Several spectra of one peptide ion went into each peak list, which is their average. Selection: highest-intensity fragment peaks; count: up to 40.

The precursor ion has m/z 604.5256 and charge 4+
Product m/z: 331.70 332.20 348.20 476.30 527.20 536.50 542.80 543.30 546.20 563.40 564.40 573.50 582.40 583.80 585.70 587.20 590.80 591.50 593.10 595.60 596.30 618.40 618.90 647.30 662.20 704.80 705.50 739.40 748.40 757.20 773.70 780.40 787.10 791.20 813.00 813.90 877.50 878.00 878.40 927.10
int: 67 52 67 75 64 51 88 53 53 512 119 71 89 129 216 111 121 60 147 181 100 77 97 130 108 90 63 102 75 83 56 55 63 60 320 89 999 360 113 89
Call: AEAAHFATQEHGASSEEVSQNSK
P(correct): 99%
Also possible: n/a
Molecular formula: C99H151N31O40
Calculated mass: 2414.0735 Da
Source protein: Pre-mRNA-splicing factor cwf15 (cwf15, P78794)
Protein positions: 60-82
Organism: Schizosaccharomyces pombe
Explained peaks:
877.50  b17 2+
563.40  y5
813.00  b16 2+
647.30  b19 3+
564.40  y5 isotope
662.20  y6
704.80  b14 2+
927.10  b18 2+ or b9
757.20  b22 3+
748.40  b15 2+
476.30  y4
331.70  y6 2+
348.20  y3
791.20  y7
546.20  y5-NH3

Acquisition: The sample is from Schizosaccharomyces pombe. Fragmentation mode: CID. Fragment m/z values are accurate only to about 0.5.